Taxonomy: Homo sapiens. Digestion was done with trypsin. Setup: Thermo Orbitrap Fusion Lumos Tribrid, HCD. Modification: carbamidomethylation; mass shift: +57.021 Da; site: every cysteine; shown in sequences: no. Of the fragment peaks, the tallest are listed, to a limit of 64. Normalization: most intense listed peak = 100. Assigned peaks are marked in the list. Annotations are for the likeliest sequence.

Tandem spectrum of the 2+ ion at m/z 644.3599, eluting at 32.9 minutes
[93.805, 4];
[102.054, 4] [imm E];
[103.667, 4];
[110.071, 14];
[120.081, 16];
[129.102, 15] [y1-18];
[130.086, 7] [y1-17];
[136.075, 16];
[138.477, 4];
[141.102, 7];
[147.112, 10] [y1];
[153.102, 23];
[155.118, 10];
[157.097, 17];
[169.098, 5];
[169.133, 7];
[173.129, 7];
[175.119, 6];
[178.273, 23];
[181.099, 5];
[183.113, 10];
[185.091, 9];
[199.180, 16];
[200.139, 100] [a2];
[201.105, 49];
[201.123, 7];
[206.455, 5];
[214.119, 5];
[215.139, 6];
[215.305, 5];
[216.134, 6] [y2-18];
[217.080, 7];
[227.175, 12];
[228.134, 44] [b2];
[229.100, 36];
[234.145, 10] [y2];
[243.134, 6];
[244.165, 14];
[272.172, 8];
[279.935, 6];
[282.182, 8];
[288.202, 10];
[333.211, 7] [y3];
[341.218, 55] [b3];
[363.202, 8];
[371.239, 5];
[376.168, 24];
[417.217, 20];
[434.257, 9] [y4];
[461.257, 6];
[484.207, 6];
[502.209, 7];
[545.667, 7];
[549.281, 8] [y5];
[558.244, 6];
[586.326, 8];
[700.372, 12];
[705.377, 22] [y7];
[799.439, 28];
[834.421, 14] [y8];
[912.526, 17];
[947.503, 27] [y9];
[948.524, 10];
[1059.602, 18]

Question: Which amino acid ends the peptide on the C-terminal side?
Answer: K = lysine.

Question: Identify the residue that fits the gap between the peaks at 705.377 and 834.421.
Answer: The spacing of 129.044 matches glutamate (E), whose residue mass is 129.043.

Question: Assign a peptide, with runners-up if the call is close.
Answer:
* NLILEGVDTVSK	0.99

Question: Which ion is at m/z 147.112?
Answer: m/z 147.112 is y1: the last residue (K), charge 1+.

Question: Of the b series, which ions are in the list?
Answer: b2 and b3.

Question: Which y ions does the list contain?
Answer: y1, y2, y3, y4, y5, y7, y8 and y9.

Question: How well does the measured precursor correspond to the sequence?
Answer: From the calculated m/z, 644.3614, an error of -2.3 ppm follows.